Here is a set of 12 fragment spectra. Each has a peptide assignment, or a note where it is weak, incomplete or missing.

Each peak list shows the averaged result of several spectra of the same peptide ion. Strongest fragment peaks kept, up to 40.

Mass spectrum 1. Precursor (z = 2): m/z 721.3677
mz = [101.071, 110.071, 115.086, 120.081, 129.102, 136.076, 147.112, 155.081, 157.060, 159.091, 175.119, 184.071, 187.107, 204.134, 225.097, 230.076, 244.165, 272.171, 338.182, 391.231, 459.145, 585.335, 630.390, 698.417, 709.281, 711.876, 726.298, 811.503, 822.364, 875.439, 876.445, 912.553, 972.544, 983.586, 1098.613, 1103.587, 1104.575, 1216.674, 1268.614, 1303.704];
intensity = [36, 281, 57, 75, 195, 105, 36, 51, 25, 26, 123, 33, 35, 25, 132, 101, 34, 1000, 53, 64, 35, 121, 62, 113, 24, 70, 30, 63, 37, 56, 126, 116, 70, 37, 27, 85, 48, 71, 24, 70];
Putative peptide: N[Deamidated]NNDATLIVVDPR
Estimated probability: 0.60
Other candidates: NN[Deamidated]NDATLIVVDPR (confidence 0.40)
The peaks do not settle the modification site.
Taxon: Escherichia coli
What each peak is for the leading candidate: 175.12 y1; 230.08 b2; 272.17 y2; 459.15 b4; 585.34 y5; 698.42 y6; 726.30 b7-H2O; 811.50 y7; 912.55 y8; 983.59 y9; 1098.61 y10

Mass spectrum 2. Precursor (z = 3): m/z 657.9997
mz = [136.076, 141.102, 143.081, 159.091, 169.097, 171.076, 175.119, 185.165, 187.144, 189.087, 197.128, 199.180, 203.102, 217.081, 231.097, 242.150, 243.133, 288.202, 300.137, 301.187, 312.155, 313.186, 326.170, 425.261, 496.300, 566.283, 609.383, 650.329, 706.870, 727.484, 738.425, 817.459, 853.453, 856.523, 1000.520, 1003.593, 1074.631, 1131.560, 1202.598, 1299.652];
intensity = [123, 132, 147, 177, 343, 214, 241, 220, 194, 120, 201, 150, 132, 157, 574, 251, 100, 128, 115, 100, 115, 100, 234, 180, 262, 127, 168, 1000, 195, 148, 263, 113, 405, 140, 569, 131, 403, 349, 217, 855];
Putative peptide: N[Deamidated]TITELPAMFDELAHIR
Estimated probability: 0.99
Taxon: Escherichia coli
What each peak is: 141.10 internal-PA-CO; 169.10 internal-PA; 175.12 y1; 189.09 a2; 203.10 internal-TE-CO; 217.08 b2; 231.10 internal-TE; 243.13 internal-EL; 288.20 y2; 300.14 internal-PAM; 312.16 b3-H2O; 425.26 y3; 496.30 y4; 566.28 y9++; 609.38 y5; 650.33 y11++; 706.87 y12++; 738.43 y6; 853.45 y7; 1000.52 y8; 1131.56 y9; 1202.60 y10; 1299.65 y11

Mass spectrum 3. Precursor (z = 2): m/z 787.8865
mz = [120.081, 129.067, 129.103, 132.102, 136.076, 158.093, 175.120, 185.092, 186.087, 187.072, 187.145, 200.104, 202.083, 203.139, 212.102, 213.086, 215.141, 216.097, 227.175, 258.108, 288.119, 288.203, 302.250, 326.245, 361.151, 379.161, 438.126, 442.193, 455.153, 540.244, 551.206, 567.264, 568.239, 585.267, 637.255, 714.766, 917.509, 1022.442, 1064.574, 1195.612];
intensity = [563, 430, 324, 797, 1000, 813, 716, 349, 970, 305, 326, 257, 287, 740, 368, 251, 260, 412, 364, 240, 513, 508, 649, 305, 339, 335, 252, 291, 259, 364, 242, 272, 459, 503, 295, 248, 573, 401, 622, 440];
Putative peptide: NANDGISLAQTTEGAL
Estimated probability: 0.90
What each peak is: 132.10 y1; 158.09 a2; 186.09 b2; 203.14 y2; 258.11 internal-EGA; 288.12 internal-TEG; 455.15 b5-NH3; 567.26 b6-H2O; 568.24 b6-NH3; 585.27 b6

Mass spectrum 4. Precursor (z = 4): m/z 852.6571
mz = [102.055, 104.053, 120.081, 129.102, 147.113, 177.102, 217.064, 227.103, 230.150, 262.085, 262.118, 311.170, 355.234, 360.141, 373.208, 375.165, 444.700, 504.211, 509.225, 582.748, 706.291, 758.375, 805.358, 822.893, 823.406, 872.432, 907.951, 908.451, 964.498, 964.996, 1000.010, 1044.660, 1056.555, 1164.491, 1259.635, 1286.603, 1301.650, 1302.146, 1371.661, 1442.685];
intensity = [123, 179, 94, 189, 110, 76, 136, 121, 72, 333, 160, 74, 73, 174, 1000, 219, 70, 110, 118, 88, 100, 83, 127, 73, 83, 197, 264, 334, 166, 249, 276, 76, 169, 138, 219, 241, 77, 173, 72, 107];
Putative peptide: MN[Deamidated]LEM[Oxidation]AVTEEMLAIAVETKPHFC[Carbamidomethyl]C[Carbamidomethyl]LVPEK
Estimated probability: 0.45
Other candidates: M[Oxidation]N[Deamidated]LEMAVTEEMLAIAVETKPHFC[Carbamidomethyl]C[Carbamidomethyl]LVPEK (confidence 0.35); MN[Deamidated]LEMAVTEEM[Oxidation]LAIAVETKPHFC[Carbamidomethyl]C[Carbamidomethyl]LVPEK (confidence 0.05)
The peaks do not settle the modification site.
Taxon: Escherichia coli
What each peak is for the leading candidate: 102.06 imm E; 104.05 imm M; 120.08 imm F; 129.10 y1-H2O; 147.11 y1; 227.10 internal-PE; 230.15 internal-TK; 355.23 internal-AIAV; 360.14 internal-TEE; 373.21 y3; 444.70 y7-NH3++; 758.38 y12++; 822.89 y13++; 823.41 y13++ 13C; 872.43 y14++; 907.95 y15++; 908.45 y15++ 13C; 964.50 y16++; 965.00 y16++ 13C; 1000.01 y17++; 1056.56 y18++; 1286.60 y10; 1301.65 y22++; 1302.15 y22++ 13C

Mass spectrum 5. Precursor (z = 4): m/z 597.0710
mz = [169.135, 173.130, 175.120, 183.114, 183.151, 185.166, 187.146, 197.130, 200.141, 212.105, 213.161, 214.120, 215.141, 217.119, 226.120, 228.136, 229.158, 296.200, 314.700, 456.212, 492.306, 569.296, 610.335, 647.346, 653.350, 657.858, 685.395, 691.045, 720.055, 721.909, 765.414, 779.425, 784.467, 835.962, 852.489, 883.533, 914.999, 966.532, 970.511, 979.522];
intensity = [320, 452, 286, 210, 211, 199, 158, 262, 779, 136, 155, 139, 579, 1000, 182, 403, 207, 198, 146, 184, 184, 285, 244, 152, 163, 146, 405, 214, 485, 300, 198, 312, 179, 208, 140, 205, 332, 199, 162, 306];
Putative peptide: NLSLESAIDKESDLLEPLRSR
Estimated probability: 0.99
Taxon: Escherichia coli
What each peak is: 175.12 y1; 200.14 a2; 228.14 b2; 314.70 y5++; 492.31 y8++; 610.34 y16+++; 653.35 y17+++; 657.86 y11++; 691.05 y18+++; 720.06 y19+++; 721.91 y12++; 779.43 y13++; 835.96 y14++; 915.00 y16++; 970.51 y17-H2O++; 979.52 y17++

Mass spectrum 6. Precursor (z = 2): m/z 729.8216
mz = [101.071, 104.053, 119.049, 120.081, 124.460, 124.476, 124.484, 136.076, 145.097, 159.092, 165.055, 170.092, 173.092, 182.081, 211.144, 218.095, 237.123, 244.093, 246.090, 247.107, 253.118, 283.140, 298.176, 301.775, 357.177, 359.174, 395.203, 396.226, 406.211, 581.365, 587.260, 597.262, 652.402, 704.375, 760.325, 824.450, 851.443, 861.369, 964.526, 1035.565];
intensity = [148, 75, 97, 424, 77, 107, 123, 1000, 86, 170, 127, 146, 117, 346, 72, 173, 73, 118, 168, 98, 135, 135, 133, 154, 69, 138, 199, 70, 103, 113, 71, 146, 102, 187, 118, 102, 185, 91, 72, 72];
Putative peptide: NMLENPGWYTAY
Estimated probability: 0.90
Taxon: Escherichia coli
What each peak is: 104.05 imm M; 136.08 imm Y; 159.09 imm W; 182.08 y1; 218.10 a2; 246.09 b2; 253.12 y2; 357.18 internal-LEN; 359.17 b3; 760.33 y6

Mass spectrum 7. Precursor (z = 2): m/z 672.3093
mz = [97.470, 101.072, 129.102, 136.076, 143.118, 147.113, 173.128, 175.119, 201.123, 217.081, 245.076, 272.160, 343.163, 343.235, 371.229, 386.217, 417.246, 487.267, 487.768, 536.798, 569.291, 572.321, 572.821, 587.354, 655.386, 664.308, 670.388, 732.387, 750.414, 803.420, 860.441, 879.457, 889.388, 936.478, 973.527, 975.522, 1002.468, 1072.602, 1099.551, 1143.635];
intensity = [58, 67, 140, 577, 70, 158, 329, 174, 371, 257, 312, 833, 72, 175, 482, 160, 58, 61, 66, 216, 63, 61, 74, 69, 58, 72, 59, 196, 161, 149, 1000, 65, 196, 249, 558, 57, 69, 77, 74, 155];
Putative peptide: N[Deamidated]EYGEYGLAAQK
Estimated probability: 0.99
Taxon: Escherichia coli
What each peak is: 101.07 imm Q; 129.10 y1-H2O; 136.08 imm Y; 147.11 y1; 217.08 a2; 245.08 b2; 417.25 y4; 587.35 y6; 750.41 y7; 879.46 y8; 936.48 y9; 1099.55 y10

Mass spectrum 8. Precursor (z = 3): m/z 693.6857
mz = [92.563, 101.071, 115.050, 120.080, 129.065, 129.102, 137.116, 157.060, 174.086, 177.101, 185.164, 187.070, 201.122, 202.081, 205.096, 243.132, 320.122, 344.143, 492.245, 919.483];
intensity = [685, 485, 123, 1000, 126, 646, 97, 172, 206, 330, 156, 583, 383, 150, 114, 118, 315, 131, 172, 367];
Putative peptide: NSQGELVGFDIDLAKELCK
Estimated probability: 0.60
What each peak is: 101.07 imm Q; 120.08 imm F; 129.10 y1-H2O; 174.09 a2; 202.08 b2; 320.12 internal-GFD; 344.14 internal-DID; 492.25 y4; 919.48 y8

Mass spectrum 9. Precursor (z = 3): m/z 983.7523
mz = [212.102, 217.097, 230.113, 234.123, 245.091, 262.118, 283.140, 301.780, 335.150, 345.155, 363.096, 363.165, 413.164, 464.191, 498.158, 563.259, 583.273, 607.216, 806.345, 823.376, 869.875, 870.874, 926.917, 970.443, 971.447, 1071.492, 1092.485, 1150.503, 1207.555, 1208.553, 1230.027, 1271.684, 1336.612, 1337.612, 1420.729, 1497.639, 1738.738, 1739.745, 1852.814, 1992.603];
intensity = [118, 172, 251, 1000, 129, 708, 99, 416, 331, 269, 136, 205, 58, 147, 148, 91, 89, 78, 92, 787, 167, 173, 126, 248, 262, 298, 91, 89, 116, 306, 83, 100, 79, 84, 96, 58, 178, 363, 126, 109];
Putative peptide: NFTQC[Carbamidomethyl]DSMLIGAN[Deamidated]C[Carbamidomethyl]GAHTFPYVEC[Carbamidomethyl]R
Estimated probability: 0.99
Taxon: Escherichia coli
What each peak is: 212.10 internal-TQ-H2O; 230.11 internal-TQ; 234.12 a2; 245.09 b2-NH3; 262.12 b2; 335.15 y2; 345.16 b3-H2O; 363.10 internal-C[Carbamidomethyl]DS; 363.17 b3; 464.19 y3; 563.26 y4; 806.35 y13++; 823.38 y6; 926.92 y16++; 970.44 y7; 971.45 y7 13C; 1071.49 y8; 1092.49 y19++; 1208.55 y9; 1230.03 y21++; 1336.61 y11; 1337.61 y11 13C; 1739.75 y15; 1852.81 y16

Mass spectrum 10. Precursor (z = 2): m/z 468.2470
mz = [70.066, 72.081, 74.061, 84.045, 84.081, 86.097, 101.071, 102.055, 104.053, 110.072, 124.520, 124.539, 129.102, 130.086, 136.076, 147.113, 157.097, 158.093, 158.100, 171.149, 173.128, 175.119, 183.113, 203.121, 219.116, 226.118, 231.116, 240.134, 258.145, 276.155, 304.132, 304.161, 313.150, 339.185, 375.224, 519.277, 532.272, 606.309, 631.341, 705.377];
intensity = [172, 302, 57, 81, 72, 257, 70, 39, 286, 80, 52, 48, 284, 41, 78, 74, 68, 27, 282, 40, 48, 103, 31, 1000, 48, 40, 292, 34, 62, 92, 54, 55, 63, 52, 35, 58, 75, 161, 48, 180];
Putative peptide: MVVSGSVEK
Estimated probability: 0.99
Taxon: Escherichia coli
What each peak is: 72.08 imm V; 84.05 imm E-H2O; 84.08 imm K-NH3; 102.06 imm E; 104.05 imm M; 129.10 y1-H2O; 130.09 y1-NH3; 147.11 y1; 203.12 a2; 231.12 b2; 258.15 y2-H2O; 276.16 y2; 375.22 y3; 519.28 y5; 606.31 y6; 705.38 y7

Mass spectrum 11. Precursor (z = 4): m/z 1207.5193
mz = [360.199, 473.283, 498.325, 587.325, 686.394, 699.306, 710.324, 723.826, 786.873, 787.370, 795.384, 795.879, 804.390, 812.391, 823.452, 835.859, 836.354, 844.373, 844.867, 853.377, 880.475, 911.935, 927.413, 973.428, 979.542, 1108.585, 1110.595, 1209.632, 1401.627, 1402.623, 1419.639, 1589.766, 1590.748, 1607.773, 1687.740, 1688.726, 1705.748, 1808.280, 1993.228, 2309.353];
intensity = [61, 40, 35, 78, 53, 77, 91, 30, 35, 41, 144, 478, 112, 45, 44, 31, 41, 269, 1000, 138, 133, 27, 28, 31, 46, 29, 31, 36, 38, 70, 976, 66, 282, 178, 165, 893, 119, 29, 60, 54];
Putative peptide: N[Deamidated]RDDIVWTYSGVRPLC[Carbamidomethyl]DDES[Phospho]DS[Phospho]PQAITRDYTLDIHDENGK
Estimated probability: 0.60
What each peak is: 699.31 y6; 710.32 y12++; 812.39 y7; 927.41 y8; 1401.63 y12-H2O; 1402.62 y12-NH3; 1419.64 y12

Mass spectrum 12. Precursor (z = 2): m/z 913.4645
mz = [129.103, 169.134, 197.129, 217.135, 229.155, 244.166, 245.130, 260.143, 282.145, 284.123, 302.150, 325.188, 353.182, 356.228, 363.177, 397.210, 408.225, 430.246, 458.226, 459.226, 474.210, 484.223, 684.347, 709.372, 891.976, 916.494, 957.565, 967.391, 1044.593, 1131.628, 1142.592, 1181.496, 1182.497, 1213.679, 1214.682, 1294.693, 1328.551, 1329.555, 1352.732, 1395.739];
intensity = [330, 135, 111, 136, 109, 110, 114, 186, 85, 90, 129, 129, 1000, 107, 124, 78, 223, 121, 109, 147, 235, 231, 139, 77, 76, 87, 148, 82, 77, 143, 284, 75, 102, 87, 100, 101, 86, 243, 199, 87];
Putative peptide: N[Deamidated]APFTYSSPTLSVEALK
Estimated probability: 0.90
Taxon: Escherichia coli
What each peak is: 129.10 y1-H2O; 284.12 b3; 957.57 y9; 1044.59 y10; 1131.63 y11; 1294.69 y12; 1395.74 y13

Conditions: The sample derives from Escherichia coli. The spectra were recorded with HCD fragmentation.